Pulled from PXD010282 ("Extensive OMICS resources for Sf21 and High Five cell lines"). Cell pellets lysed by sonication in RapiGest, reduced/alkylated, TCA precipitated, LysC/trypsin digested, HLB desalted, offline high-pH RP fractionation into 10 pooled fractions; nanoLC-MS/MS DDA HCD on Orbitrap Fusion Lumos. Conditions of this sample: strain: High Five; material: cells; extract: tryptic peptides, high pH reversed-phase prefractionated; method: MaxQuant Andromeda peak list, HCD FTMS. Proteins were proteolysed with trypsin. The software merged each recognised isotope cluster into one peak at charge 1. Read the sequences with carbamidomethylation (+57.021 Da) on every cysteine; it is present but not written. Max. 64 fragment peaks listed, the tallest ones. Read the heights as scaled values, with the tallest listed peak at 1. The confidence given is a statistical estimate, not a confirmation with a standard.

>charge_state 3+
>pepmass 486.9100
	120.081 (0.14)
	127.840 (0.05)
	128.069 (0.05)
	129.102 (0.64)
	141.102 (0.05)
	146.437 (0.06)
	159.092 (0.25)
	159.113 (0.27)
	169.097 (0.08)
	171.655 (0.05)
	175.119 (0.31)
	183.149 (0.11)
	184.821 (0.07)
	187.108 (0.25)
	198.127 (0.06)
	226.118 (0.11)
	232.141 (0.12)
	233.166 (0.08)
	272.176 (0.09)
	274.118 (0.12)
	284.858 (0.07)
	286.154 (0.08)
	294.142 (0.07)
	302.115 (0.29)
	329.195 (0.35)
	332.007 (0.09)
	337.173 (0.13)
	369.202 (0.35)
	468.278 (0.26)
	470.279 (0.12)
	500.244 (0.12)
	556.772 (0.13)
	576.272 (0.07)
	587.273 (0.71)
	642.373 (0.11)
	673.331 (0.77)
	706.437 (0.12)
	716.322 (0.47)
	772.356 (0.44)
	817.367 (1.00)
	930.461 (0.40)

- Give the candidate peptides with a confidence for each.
  KVDWLTESMHGR
Confidence in the match: high, 99%

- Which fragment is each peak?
  imm W 159.092 | y1 175.119 | y2 232.141 | int(DW-CO) 274.118 | y5^2 294.142 | int(DW) 302.115 | y3 369.202 | y4 500.244 | y5 587.273 | b5 642.373 | y6 716.322 | y7 817.367 | y8 930.461